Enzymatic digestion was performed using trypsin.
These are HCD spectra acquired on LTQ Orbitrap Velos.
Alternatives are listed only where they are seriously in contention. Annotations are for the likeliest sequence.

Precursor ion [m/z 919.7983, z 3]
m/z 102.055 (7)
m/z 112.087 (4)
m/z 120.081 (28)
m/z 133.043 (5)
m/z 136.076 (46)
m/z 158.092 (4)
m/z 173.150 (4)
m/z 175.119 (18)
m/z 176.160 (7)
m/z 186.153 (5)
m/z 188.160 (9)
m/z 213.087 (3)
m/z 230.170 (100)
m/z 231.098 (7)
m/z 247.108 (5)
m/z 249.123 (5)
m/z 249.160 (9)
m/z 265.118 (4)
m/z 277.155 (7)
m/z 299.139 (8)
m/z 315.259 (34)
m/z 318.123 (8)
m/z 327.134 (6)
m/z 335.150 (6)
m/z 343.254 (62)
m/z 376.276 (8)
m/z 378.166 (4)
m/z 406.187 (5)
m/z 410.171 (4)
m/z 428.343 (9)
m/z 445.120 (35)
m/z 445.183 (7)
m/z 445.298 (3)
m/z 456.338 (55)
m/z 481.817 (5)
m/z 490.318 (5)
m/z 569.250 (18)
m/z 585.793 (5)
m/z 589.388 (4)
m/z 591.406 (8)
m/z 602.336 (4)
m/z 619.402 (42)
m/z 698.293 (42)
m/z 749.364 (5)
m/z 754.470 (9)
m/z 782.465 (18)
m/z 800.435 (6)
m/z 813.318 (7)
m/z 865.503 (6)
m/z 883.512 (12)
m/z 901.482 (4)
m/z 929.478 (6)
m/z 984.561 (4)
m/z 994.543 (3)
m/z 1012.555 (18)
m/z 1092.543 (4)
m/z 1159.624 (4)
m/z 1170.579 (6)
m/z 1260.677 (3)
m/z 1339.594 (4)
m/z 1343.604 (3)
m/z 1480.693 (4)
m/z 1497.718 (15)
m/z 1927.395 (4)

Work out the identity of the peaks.
E immonium (102.055), R-NH3 immonium (112.087), F immonium (120.081), C(cam) immonium (133.043), Y immonium (136.076), y1-NH3 (158.092), y1 (175.119), internal TE-H2O (213.087), whole tag (230.170), internal TE (231.098), internal YT-H2O (247.108), internal FT (249.123), internal LY-CO (249.160), internal YT (265.118), internal LY (277.155), internal YY-CO (299.139), a1 (315.259), y2-NH3 (318.123), internal YY (327.134), y2 (335.150), b1 (343.254), internal TEF (378.166), y3 (406.187), a2 (428.343), b2 (456.338), y4 (569.250), y7^2+ (585.793), a3 (591.406), internal EK(tmt)D (602.336), b3 (619.402), y5 (698.293), y10^2+ (749.364), a4 (754.470), b4 (782.465), internal PTEK(tmt)D (800.435), y6 (813.318), b5-H2O (865.503), b5 (883.512), internal PTEK(tmt)DE (929.478), a6 (984.561), b6-H2O (994.543), b6 (1012.555), b7 (1159.624), y7 (1170.579), b8 (1260.677), y10-NH3 (1480.693), y10 (1497.718)

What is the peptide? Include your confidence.
(tmt)-LLYYTEFTPTEK(tmt)DEYAC(cam)R
Confidence: 99%

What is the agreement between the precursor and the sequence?
From the calculated m/z, 919.7997, an error of -1.5 ppm follows.